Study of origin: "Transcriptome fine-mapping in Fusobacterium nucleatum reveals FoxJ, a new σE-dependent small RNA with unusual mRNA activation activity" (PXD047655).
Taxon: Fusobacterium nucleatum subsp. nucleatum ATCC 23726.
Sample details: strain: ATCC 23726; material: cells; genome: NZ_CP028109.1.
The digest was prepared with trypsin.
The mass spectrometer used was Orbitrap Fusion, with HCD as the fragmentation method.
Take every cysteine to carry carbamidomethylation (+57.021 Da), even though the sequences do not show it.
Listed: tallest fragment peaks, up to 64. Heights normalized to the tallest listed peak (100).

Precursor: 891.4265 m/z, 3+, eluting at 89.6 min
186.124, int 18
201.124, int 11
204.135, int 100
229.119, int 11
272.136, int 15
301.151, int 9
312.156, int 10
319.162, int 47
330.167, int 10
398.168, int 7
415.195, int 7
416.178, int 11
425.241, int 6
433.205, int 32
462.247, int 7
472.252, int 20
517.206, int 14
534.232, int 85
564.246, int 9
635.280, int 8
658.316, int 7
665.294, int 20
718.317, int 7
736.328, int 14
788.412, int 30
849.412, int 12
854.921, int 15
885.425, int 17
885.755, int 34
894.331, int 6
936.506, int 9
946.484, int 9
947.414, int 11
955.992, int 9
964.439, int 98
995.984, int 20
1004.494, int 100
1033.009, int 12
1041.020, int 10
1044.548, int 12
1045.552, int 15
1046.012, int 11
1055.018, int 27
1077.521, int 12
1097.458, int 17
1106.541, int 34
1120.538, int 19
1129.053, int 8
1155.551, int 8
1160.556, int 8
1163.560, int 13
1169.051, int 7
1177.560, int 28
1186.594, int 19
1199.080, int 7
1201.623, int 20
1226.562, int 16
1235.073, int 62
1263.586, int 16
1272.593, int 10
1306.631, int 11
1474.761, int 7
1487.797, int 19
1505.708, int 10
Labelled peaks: 204.135 [y2 +GK], 319.162 [y3 +D], 433.205 [y4 +N], 564.246 [y5 +M], 665.294 [y6 +T], 1097.458 [y10], 854.921 [y15 2+], 272.136 [b2 +RD], 534.232 [b4 +FD], 635.280 [b5 +T], 736.328 [b6 +T], 849.412 [b7 +L], 964.439 [b8 +D], 1077.521 [b9 +L], 1306.631 [b11 +TQ], 788.412 [b13 2+ +IR], 1004.494 [b17 2+], 1055.018 [b18 2+ +T], 1120.538 [b19 2+ +M], 1177.560 [b20 2+ +N], 1235.073 [b21 2+ +D], 1263.586 [b22 2+ +G], 186.124 [y2-H2O], 301.151 [y3-H2O], 415.195 [y4-H2O], 416.178 [y4-NH3], 517.206 [b4-NH3], 718.317 [b6-H2O], 947.414 [b8-NH3], 1160.556 [b10-H2O], 995.984 [b17-NH3 2+], 1046.012 [b18-H2O 2+], 1169.051 [b20-NH3 2+], 1226.562 [b21-NH3 2+], 885.425 [precursor-H2O 3+], 885.755 [precursor-NH3 3+], 201.124 [int(LD-CO)], 229.119 [int(LD)], 312.156 [int(TLD-H2O)], 330.167 [int(TLD)]
Top candidate: RDFDTTLDLTQIRPYGDTMNDGK (99%)
Elemental formula: C113H178N32O41S | Monoisotopic mass: 2671.2548 Da | Error: +1.1 ppm | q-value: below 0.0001 | Protein's organism: Fusobacterium nucleatum | Precursor neutral mass: 2671.258 Da | Residues the ladder does not order: R1-D2, F3-D4, T10-Q11, I12-R13, P14-D17